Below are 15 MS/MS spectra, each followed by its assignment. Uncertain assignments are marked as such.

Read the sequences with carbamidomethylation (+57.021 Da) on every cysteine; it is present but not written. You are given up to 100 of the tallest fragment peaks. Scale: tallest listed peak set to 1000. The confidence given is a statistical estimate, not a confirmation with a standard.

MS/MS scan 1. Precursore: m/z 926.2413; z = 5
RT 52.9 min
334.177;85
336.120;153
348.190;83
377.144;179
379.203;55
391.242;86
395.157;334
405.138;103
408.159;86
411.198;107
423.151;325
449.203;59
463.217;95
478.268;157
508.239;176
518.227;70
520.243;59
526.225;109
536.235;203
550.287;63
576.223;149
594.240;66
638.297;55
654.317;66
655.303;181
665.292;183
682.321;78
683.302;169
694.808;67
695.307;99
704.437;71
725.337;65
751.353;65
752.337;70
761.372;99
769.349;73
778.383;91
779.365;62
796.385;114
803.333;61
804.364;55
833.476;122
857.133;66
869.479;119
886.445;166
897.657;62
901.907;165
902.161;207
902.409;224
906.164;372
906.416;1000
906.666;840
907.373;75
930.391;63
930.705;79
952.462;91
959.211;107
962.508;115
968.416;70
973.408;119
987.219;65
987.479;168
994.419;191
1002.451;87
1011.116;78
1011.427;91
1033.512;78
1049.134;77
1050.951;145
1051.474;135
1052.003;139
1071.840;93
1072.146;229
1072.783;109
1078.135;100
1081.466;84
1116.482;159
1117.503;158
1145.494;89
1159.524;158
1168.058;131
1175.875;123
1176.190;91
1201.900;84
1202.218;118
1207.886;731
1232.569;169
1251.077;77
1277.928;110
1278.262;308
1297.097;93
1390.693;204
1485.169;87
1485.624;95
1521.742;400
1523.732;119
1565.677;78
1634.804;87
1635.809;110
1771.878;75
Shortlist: {"FLSN(+0.98)GYIPIPGQQDKDNFQETMEAMHIMGFSHEEILSMLK": "99%"}
Protein: Myosin-10 (MYH10, P35580)
Fragment assignments:
334.177	internal-GYI
336.120	internal-N(+0.98)GY
348.190	b3
377.144	internal-DNF
391.242	y3
411.198	internal-PGQQ
423.151	internal-SN(+0.98)GY
449.203	internal-N(+0.98)GYI
463.217	b4
478.268	y4
520.243	b5
526.225	internal-PGQQD
550.287	y9(2+)
654.317	internal-PGQQDK
655.303	a6
665.292	b6-H2O
683.302	b6
704.437	y6
761.372	y13(2+)
778.383	b7-H2O
779.365	b7-NH3
796.385	b7
833.476	y7
886.445	y15(2+)
962.508	y8
987.479	y17(2+)
1052.003	y18(2+)
1159.524	y20-NH3(2+)
1168.058	y20(2+)
1207.886	y31(3+)
1232.569	y21(2+)
1277.928	y33(3+)
1278.262	y33(3+) isotope
1390.693	y12
1521.742	y13
1634.804	y14
1635.809	y14 isotope
1771.878	y15

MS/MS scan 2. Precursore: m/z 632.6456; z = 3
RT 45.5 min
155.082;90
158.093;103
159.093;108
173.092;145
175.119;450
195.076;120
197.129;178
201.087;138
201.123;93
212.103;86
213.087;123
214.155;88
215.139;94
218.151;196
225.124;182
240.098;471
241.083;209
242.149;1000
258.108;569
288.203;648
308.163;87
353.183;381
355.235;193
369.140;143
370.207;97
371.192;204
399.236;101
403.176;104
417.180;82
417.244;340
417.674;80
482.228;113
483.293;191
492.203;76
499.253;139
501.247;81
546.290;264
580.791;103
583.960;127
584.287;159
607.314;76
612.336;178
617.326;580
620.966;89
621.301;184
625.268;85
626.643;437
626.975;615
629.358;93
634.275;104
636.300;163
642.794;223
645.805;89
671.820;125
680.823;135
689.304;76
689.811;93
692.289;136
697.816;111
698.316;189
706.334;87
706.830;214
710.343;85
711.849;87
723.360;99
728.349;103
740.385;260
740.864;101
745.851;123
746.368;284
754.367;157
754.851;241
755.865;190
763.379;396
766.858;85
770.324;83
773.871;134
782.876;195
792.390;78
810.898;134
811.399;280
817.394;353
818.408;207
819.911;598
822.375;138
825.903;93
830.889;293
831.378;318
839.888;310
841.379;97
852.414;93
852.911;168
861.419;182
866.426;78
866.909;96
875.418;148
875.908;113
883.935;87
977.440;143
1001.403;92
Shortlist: {"EQLLQSNPVLEAFGNAK and a calcium ion in place of two protons (+37.947 Da), position not fixed by the fragments": "25%"}
Fragment assignments:
201.123	y2-NH3
218.151	y2
240.098	b2-H2O
241.083	b2-NH3
258.108	b2
353.183	b3-H2O
355.235	internal-QLL
371.192	b3
483.293	internal-QLLQ
607.314	y6
612.336	b5
626.643	parent-H2O(3+)
626.975	parent-NH3(3+)
634.275	y12-NH3(2+)
642.794	y12(2+)
697.816	y13-H2O(2+)
698.316	y13-NH3(2+)
706.830	y13(2+)
754.367	y14-H2O(2+)
754.851	y14-NH3(2+)
763.379	y14(2+)
810.898	y15-H2O(2+)
811.399	y15-NH3(2+)
819.911	y15(2+)
875.418	y16-NH3(2+)
883.935	y16(2+)

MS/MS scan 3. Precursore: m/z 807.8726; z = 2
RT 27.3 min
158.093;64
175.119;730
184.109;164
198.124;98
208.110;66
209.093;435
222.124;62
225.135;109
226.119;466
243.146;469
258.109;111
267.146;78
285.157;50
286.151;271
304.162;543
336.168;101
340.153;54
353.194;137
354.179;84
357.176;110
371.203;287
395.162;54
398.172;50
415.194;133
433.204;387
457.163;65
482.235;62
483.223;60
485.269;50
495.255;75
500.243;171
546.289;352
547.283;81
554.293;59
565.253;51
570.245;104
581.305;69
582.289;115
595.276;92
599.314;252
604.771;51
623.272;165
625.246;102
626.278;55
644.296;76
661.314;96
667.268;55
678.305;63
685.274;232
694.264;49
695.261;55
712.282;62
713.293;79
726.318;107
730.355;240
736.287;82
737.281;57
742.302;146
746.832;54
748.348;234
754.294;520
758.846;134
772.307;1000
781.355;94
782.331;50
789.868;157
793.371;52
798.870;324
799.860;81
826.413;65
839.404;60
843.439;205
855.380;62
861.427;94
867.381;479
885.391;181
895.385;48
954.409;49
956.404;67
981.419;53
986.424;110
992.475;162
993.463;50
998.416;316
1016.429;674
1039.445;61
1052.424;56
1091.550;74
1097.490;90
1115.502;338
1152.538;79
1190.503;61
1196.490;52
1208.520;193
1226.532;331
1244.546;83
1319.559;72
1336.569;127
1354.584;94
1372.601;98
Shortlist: {"NKQEVMISDLEER + an aluminium ion in place of three protons (+23.958 Da) (site open)": "90%"}
Protein: Myosin-10 (MYH10, P35580)
Fragment assignments:
158.093	y1-NH3
175.119	y1
225.135	b2-H2O
226.119	b2-NH3
243.146	b2
258.109	internal-QE
286.151	y2-H2O
304.162	y2
353.194	b3-H2O
354.179	b3-NH3
357.176	internal-QEV
371.203	b3
415.194	y3-H2O
433.204	y3
482.235	b4-H2O
483.223	b4-NH3
485.269	internal-KQEV
500.243	b4
546.289	y4
581.305	b5-H2O
582.289	b5-NH3
599.314	b5
667.268	y5-H2O
685.274	y5
730.355	b6
754.294	y6-H2O
772.307	y6
798.870	parent-H2O(2+)
826.413	b7-NH3
843.439	b7
867.381	y7-H2O
885.391	y7
998.416	y8-H2O
1016.429	y8
1052.424	b9-NH3
1097.490	y9-H2O
1115.502	y9
1226.532	y10-H2O
1244.546	y10
1354.584	y11-H2O
1372.601	y11

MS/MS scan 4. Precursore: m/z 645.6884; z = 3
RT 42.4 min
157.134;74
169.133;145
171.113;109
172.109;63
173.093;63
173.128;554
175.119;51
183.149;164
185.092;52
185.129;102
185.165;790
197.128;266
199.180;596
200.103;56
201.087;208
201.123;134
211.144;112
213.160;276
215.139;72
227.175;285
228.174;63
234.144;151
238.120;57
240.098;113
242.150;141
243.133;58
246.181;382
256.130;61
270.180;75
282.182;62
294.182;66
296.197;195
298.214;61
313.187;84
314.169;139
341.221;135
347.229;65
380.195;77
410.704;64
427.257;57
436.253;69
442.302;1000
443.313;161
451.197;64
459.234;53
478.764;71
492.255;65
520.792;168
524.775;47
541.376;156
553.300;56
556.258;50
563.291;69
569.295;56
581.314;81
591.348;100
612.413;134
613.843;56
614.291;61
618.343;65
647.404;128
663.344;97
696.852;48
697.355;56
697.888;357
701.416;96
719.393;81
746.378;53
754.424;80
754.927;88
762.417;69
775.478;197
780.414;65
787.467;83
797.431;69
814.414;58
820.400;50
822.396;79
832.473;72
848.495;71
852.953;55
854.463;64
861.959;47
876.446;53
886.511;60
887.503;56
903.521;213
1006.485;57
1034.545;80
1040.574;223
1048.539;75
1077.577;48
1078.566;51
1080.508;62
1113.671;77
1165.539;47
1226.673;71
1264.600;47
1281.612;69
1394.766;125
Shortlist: {"VLQALGSEPIQYAVPVVK with an aluminium ion in place of three protons (+23.958 Da) (unlocalised)": "90%"}
Protein: Unconventional myosin-Ic (MYO1C, O00159)
Fragment assignments:
173.128	y3(2+)
185.165	a2
213.160	b2
242.150	internal-ALG
246.181	y2
296.197	internal-VPV
313.187	internal-LQA
341.221	b3
442.302	y4
541.376	y5
612.413	y6
696.852	y13-H2O(2+)
697.355	y13-NH3(2+)
762.417	y14(2+)
775.478	y7
822.396	b8
852.953	y16-H2O(2+)
861.959	y16(2+)
886.511	y8-NH3
903.521	y8
1113.671	y10

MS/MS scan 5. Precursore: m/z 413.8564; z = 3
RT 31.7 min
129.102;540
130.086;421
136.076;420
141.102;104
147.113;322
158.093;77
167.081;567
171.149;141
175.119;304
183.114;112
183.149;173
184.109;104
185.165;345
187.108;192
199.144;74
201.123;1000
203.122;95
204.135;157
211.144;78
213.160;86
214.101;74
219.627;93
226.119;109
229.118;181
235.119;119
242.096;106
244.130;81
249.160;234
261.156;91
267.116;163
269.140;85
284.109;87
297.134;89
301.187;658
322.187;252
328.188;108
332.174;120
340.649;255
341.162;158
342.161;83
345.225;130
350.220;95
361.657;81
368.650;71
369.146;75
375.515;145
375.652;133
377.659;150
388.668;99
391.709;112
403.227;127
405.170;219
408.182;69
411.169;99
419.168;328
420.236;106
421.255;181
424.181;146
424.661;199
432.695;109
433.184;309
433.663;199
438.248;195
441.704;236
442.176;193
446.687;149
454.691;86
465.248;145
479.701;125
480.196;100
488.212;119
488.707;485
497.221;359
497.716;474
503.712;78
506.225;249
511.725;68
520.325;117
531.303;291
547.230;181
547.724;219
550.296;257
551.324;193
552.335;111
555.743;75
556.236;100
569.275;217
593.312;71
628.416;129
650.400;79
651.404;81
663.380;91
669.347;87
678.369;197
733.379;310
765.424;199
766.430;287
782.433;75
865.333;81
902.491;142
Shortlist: no confident match

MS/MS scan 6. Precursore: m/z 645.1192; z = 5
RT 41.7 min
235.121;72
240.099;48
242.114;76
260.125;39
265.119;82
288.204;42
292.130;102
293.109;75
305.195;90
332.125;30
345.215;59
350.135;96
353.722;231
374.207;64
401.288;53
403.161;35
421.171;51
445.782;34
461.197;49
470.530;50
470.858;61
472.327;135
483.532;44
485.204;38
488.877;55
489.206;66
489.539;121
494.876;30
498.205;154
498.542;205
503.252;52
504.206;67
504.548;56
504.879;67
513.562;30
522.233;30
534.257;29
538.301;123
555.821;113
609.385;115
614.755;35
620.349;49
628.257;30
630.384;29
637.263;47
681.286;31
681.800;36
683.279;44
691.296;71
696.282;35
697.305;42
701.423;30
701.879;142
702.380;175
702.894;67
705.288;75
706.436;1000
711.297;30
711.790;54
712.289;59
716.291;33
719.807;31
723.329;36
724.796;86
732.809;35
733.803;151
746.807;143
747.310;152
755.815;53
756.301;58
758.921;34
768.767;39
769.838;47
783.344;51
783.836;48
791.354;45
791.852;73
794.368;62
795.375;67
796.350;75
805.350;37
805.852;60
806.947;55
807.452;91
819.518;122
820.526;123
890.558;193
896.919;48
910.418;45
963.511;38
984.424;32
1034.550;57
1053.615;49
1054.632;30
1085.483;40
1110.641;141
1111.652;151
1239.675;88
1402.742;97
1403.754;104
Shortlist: {"TTGIVMDSGDGVTHTVPIYEGYALPHAILR and a calcium ion in place of two protons (+37.947 Da), position not fixed by the fragments": "90%"}
Fragment assignments:
235.121	internal-PH
242.114	b3-H2O
260.125	b3
288.204	y2
292.130	internal-GYA
305.195	y5(2+)
332.125	internal-YEG-H2O
350.135	internal-YEG
353.722	y6(2+)
374.207	internal-PIY
401.288	y3
421.171	internal-EGYA
445.782	y8(2+)
472.327	y4
503.252	internal-PIYE
538.301	y14(3+)
555.821	y10(2+)
609.385	y5
620.349	y11(2+)
696.282	b14-H2O(2+)
701.879	y12(2+)
702.380	y12(2+) isotope
705.288	b14(2+)
706.436	y6
746.807	b15-H2O(2+)
747.310	b15-H2O(2+) isotope
755.815	b15(2+)
756.301	b7
796.350	b16-H2O(2+)
805.350	b16(2+)
805.852	b16(2+) isotope
806.947	y14(2+)
807.452	y14(2+) isotope
819.518	y7
820.526	y7 isotope
890.558	y8
910.418	b18(2+)
1053.615	y9
1110.641	y10
1111.652	y10 isotope
1239.675	y11
1402.742	y12
1403.754	y12 isotope

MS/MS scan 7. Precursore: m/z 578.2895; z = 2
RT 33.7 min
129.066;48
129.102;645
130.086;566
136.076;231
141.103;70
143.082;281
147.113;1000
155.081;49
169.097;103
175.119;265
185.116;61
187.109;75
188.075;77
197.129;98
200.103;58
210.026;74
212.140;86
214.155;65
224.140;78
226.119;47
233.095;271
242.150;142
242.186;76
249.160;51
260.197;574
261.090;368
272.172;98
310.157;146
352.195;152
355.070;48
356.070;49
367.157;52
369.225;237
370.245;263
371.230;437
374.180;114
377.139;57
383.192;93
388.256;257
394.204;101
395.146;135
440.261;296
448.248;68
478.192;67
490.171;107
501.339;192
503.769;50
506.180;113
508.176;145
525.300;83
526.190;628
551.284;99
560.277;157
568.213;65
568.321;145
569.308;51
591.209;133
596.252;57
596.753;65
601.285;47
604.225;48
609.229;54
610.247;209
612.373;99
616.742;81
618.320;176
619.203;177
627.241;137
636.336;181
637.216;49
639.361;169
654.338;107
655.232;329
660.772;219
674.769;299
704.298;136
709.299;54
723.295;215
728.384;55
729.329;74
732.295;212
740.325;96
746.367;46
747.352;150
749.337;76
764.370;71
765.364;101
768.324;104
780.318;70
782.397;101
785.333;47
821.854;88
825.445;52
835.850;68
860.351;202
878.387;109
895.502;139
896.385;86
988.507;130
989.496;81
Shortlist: {"MELQEIQLK with an aluminium ion in place of three protons (+23.958 Da); the site is not settled": "45%", "MEIQEIQLK and an aluminium ion in place of three protons (+23.958 Da), position not fixed by the fragments": "45%"}
Fragment assignments (top candidate):
129.102	y1-H2O
130.086	y1-NH3
147.113	y1
233.095	a2
242.186	y2-H2O
260.197	y2
261.090	b2
370.245	y3-H2O
371.230	y3-NH3
374.180	b3
383.192	y6-NH3(2+)
388.256	y3
448.248	y7(2+)
501.339	y4
503.769	y8-H2O(2+)
627.241	a5
636.336	y5-H2O
637.216	b5-H2O
654.338	y5
655.232	b5
740.325	a6
765.364	y6-NH3
768.324	b6
782.397	y6
896.385	b7

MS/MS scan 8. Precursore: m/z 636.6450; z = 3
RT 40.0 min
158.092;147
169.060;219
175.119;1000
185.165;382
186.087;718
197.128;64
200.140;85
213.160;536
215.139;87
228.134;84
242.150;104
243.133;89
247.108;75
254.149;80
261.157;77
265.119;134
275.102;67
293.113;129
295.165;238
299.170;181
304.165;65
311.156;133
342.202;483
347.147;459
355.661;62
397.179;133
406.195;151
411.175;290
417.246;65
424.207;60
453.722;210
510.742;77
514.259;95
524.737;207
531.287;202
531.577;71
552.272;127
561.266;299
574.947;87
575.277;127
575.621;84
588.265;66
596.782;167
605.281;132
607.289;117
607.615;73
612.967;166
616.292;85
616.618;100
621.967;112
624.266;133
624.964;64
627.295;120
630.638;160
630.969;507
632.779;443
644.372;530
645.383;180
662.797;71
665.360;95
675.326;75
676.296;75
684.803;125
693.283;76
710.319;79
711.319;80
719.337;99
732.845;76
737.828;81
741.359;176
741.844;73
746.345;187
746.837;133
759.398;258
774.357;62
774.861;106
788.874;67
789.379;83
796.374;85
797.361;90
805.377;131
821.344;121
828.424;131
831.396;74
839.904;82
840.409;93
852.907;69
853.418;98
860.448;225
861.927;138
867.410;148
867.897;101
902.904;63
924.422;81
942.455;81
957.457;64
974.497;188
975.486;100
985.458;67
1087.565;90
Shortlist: {"ANLQIDQINTDLNLER plus a potassium ion in place of a proton (+37.956 Da), site not determined": "90%"}
Protein: Myosin-9 (MYH9, P35579)
Fragment assignments:
158.092	a2
169.060	b2-NH3
175.119	y1
186.087	b2
299.170	b3
304.165	y2
417.246	y3
514.259	y4-NH3
531.287	y4
612.967	y15(3+)
630.638	parent-H2O(3+)
630.969	parent-NH3(3+)
644.372	y5
676.296	y11-NH3(2+)
684.803	y11(2+)
732.845	y12-NH3(2+)
741.359	y12(2+)
759.398	y6
796.374	y13-H2O(2+)
805.377	y13(2+)
821.344	b7
852.907	y14-H2O(2+)
853.418	y14-NH3(2+)
860.448	y7
861.927	y14(2+)
957.457	y8-NH3
974.497	y8
1087.565	y9

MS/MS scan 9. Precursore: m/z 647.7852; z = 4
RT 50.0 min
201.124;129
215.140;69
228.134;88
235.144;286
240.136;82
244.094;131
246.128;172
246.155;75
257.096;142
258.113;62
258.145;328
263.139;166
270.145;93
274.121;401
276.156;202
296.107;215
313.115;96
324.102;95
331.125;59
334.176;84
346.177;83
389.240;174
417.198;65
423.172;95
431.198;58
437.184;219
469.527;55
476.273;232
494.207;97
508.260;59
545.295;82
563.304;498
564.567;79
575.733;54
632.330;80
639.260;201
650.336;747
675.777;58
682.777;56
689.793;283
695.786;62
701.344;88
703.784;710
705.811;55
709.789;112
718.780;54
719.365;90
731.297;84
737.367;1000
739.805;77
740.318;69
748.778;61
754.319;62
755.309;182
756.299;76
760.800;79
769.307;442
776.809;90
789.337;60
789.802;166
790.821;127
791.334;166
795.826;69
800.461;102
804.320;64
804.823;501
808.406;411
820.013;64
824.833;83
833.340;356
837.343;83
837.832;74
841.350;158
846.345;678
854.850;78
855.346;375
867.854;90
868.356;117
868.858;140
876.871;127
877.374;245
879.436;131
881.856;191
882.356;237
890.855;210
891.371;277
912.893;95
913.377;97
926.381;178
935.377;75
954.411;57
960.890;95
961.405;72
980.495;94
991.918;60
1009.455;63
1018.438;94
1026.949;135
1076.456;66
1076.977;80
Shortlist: {"LCYVALDFEQEMATAASSSSLEK + a calcium ion in place of two protons (+37.947 Da) (site open)": "90%"}
Fragment assignments:
246.128	a2
258.145	y2-H2O
274.121	b2
276.156	y2
334.176	internal-YVA
389.240	y3
417.198	internal-SSLE
423.172	internal-CYV
437.184	b3
476.273	y4
494.207	internal-CYVA
545.295	y5-H2O
563.304	y5
632.330	y6-H2O
650.336	y6
719.365	y7-H2O
737.367	y7
808.406	y8
868.356	y16-H2O(2+)
868.858	y16-NH3(2+)
877.374	y16(2+)
879.436	y9
926.381	y17-NH3(2+)
980.495	y10
1018.438	y19-NH3(2+)
1026.949	y19(2+)
1076.456	y20(2+)

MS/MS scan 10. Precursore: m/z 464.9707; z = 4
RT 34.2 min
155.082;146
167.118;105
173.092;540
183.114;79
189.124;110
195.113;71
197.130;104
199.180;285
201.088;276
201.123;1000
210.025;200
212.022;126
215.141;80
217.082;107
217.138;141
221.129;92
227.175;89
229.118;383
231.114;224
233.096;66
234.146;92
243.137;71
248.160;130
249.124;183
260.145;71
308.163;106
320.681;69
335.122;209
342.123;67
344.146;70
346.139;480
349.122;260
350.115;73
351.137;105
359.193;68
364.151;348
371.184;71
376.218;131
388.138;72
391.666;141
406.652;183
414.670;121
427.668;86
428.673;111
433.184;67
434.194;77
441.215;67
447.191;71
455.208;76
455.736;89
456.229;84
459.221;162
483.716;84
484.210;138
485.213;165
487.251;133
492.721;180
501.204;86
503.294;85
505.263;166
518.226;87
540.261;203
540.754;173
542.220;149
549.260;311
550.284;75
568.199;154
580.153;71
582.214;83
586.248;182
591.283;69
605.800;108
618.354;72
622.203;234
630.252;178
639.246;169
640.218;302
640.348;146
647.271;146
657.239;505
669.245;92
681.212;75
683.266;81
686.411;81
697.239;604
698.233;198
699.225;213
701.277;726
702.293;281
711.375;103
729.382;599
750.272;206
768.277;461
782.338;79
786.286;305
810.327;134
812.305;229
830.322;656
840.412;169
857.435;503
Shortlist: {"KMEEEILLLEDQNSK and a calcium ion in place of two protons (+37.947 Da), position not fixed by the fragments": "25%"}
Fragment assignments:
234.146	y2
260.145	b2
427.668	y7-NH3(2+)
459.221	y4-NH3
483.716	y8-H2O(2+)
484.210	y8-NH3(2+)
492.721	y8(2+)
501.204	b4-NH3
518.226	b4
540.261	y9-H2O(2+)
540.754	y9-NH3(2+)
549.260	y9(2+)
591.283	y5
605.800	y10(2+)
630.252	b5-NH3
647.271	b5

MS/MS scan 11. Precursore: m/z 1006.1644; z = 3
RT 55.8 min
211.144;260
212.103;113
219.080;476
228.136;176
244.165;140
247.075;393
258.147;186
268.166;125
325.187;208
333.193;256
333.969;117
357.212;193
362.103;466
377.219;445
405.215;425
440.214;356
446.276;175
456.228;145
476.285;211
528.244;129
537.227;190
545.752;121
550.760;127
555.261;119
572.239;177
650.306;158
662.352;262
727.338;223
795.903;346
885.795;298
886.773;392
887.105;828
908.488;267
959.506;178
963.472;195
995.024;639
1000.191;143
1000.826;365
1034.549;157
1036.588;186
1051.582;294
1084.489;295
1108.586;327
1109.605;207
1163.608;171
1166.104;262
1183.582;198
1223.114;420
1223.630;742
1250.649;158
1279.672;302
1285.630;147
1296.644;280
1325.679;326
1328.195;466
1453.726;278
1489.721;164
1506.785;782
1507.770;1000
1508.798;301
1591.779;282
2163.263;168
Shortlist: {"N(+0.98)MDPLNDNIATLLHQSSDKFVSELWK": "98%"}
Protein: Myosin-9 (MYH9, P35579)
Fragment assignments:
219.080	a2
247.075	b2
325.187	internal-PLN
333.193	y2
362.103	b3
440.214	internal-DPLN
446.276	y3
572.239	b5
662.352	y5
795.903	y13(2+)
885.795	y23(3+)
908.488	y7
959.506	y16(2+)
995.024	y17(2+)
1036.588	y8
1051.582	y18(2+)
1108.586	y19(2+)
1166.104	y20(2+)
1223.114	y21(2+)
1279.672	y22(2+)
1325.679	y11
1328.195	y23(2+)
1453.726	y12

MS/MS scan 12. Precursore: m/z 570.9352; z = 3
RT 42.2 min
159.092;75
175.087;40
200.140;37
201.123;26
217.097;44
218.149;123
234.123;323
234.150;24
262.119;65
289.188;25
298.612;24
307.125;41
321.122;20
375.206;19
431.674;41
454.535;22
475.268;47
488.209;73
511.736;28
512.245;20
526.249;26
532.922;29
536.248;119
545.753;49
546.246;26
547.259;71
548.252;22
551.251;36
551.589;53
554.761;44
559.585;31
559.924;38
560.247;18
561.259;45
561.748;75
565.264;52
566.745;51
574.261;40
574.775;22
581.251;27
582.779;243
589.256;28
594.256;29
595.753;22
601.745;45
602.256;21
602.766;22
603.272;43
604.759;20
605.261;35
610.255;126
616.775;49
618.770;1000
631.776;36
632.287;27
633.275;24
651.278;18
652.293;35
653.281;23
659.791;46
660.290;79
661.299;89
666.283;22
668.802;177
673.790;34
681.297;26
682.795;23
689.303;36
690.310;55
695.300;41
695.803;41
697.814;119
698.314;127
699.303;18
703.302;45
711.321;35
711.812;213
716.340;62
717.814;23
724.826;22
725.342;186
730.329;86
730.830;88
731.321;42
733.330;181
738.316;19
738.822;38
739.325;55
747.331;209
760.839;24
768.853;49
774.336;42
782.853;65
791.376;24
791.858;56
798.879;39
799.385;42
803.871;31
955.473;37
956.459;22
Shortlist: {"NFINNPLAQADWAAK with a calcium ion in place of two protons (+37.947 Da); the site is not settled": "90%"}
Protein: Myosin-9 (MYH9, P35579)
Fragment assignments:
159.092	W immonium
200.140	y2-H2O
201.123	y2-NH3
218.149	y2
234.123	a2
262.119	b2
289.188	y3
375.206	b3
475.268	y4
532.922	y14(3+)
545.753	y10-H2O(2+)
546.246	y10-NH3(2+)
554.761	y10(2+)
565.264	parent-NH3(3+)
603.272	y11-NH3(2+)
659.791	y12-H2O(2+)
660.290	y12-NH3(2+)
668.802	y12(2+)
716.340	y13-H2O(2+)
725.342	y13(2+)
798.879	y14(2+)
799.385	y14(2+) isotope

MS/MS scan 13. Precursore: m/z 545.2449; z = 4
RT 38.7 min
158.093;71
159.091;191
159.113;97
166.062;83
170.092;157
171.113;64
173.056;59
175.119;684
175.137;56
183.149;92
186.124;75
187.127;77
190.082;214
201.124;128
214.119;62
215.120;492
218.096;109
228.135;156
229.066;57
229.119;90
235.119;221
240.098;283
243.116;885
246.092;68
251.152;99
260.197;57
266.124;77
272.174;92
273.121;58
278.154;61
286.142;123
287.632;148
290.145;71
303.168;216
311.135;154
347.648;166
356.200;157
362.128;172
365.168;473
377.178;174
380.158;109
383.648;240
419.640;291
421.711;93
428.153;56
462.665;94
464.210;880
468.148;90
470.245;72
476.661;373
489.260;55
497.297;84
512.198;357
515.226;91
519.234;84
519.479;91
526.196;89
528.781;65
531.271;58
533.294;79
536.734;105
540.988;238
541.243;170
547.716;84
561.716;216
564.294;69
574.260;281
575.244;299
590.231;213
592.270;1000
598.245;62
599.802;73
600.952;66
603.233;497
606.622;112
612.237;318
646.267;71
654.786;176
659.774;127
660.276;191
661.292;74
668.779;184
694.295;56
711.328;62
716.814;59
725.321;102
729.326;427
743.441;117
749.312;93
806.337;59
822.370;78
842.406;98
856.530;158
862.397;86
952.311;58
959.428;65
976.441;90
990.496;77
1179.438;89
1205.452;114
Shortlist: {"NMDPLNDNVATLLHQSSDR, carrying a calcium ion in place of two protons (+37.947 Da) at an undetermined site": "90%"}
Protein: Myosin-10 (MYH10, P35580)
Fragment assignments:
158.093	y1-NH3
175.119	y1
218.096	a2
229.066	b2-NH3
246.092	b2
273.121	y2-NH3
287.632	y5-H2O(2+)
290.145	y2
365.168	y6(2+)
377.178	y3
421.711	y7(2+)
464.210	y4
528.781	y9(2+)
540.988	parent-NH3(4+)
541.243	parent-NH3(4+) isotope
564.294	y10(2+)
575.244	y5-NH3
592.270	y5
606.622	y16(3+)
729.326	y6
842.406	y7
952.311	b8
1205.452	b11-H2O

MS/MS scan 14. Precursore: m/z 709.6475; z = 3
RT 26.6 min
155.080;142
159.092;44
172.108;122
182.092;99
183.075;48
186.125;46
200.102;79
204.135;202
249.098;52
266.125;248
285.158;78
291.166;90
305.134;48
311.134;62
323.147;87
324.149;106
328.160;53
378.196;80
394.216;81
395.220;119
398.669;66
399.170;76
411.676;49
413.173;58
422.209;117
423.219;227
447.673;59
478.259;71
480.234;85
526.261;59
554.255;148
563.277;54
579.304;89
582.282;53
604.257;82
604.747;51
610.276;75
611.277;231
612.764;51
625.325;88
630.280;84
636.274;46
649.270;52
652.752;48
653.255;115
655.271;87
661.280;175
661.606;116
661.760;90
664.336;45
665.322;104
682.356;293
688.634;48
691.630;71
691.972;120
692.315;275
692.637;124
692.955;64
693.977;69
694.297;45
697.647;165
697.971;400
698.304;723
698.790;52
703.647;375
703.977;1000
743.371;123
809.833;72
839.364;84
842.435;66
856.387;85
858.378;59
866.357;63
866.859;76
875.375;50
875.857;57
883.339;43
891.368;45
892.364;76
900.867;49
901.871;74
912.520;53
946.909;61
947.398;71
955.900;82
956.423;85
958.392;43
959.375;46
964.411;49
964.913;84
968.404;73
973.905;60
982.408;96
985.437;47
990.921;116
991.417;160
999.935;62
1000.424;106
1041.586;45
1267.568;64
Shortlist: {"QAQQERDELADEIANSSGK + a calcium ion in place of two protons (+37.947 Da) (site open)": "90%"}
Protein: Myosin-9 (MYH9, P35579)
Fragment assignments:
172.108	a2
182.092	b2-H2O
183.075	b2-NH3
186.125	y2-H2O
200.102	b2
204.135	y2
291.166	y3
311.134	b3-NH3
328.160	b3
378.196	y4
563.277	y6
636.274	y12(2+)
652.752	b11-H2O(2+)
653.255	b11-NH3(2+)
661.760	b11(2+)
703.647	parent-H2O(3+)
703.977	parent-NH3(3+)
809.833	b14-NH3(2+)
839.364	b7-NH3
856.387	b7
866.357	b15-H2O(2+)
866.859	b15-NH3(2+)
875.375	b15(2+)
891.368	y16-H2O(2+)
955.900	y17-NH3(2+)
958.392	y9
964.411	y17(2+)
964.913	y17(2+) isotope
968.404	b8-NH3
982.408	b18-NH3(2+)
985.437	b8
990.921	b18(2+)
991.417	y18-NH3(2+)
999.935	y18(2+)

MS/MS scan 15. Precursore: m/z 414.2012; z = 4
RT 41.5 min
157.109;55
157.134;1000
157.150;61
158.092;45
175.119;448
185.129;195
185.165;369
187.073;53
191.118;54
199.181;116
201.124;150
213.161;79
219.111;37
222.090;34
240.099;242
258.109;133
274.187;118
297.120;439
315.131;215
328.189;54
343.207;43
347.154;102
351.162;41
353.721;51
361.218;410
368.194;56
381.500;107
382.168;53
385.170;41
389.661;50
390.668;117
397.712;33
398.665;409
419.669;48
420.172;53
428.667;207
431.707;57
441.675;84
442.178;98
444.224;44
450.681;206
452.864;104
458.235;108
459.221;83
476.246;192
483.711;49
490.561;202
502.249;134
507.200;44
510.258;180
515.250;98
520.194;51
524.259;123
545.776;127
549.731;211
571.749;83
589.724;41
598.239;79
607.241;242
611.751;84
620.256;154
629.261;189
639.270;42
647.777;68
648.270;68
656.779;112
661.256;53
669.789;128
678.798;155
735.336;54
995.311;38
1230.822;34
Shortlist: {"AILVDLEPGTMDSVR plus a calcium ion in place of two protons (+37.947 Da), site not determined": "90%"}
Fragment assignments:
157.109	y1-H2O
157.134	a2
158.092	y1-NH3
175.119	y1
185.129	b2
274.187	y2
328.189	internal-LVD
343.207	y3-H2O
361.218	y3
431.707	y8(2+)
458.235	y4-H2O
459.221	y4-NH3
476.246	y4
571.749	y10(2+)
620.256	y11-H2O(2+)
629.261	y11(2+)
669.789	y12-H2O(2+)
678.798	y12(2+)
735.336	y13(2+)

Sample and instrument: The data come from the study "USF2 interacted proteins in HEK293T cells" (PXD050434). Biological source: Homo sapiens. Conditions of this sample: strain: HEK293T; material: cells; genotype: overexpression of GFP-USF2; treatment: GFP-Trap pull-down (bait GFP-USF2); extract: GFP-Trap eluate. The enzyme used for digestion was trypsin. The measurements used Orbitrap Exploris 240 as the mass spectrometer and HCD for fragmentation.